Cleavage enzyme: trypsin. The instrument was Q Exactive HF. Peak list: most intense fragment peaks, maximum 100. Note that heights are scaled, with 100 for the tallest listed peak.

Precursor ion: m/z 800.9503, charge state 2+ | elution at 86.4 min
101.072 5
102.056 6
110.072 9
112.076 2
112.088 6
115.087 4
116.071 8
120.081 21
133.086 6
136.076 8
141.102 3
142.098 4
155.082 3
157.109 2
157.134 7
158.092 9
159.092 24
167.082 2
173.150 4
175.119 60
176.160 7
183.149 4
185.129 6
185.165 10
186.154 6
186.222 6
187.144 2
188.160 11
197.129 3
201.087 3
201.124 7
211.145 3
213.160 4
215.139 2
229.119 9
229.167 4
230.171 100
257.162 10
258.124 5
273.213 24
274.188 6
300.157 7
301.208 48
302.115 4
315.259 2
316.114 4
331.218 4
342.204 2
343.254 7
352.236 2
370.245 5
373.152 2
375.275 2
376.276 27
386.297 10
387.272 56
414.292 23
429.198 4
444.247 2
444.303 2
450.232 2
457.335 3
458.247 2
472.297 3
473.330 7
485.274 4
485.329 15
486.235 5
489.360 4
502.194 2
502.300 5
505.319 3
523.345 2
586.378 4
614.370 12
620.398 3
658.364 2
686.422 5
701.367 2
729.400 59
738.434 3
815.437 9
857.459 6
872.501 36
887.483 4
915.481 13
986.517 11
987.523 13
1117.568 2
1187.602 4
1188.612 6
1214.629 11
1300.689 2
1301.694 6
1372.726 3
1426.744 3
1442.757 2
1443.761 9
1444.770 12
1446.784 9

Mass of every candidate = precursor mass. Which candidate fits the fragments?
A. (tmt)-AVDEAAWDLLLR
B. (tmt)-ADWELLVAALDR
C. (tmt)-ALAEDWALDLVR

C fits best. How many b and y ions does each candidate match? 3 for A, 3 for B and 17 for C.

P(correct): 99%
Ions assigned:
y1 175.12
y2 274.19
y3 387.27
y4 502.30
y6 686.42
y7 872.50
y8 987.52
y10 1187.60
y11 1300.69
b1 301.21
b2 414.29
b3 485.33
b4 614.37
b5 729.40
b6 915.48
b7 986.52
b9 1214.63
y1-18 157.11
y1-17 158.09
y2-17 257.16
y3-17 370.25
y4-17 485.27
a1 273.21
a2 386.30
a3 457.34
a4 586.38
a6 887.48
internal LA-28 157.13
internal LA 185.13
internal LV-28 185.17
internal AE 201.09
internal LD-28 201.12
internal LV 213.16
internal LD 229.12
internal WA 258.12
internal ALD 300.16
internal DW 302.12
internal AED 316.11
internal LDL 342.20
internal DWA 373.15
internal LAED 429.20
internal DWAL 486.24
internal AEDW 502.19
imm. E 102.06
imm. R-17 112.09
imm. W 159.09
intact tag 230.17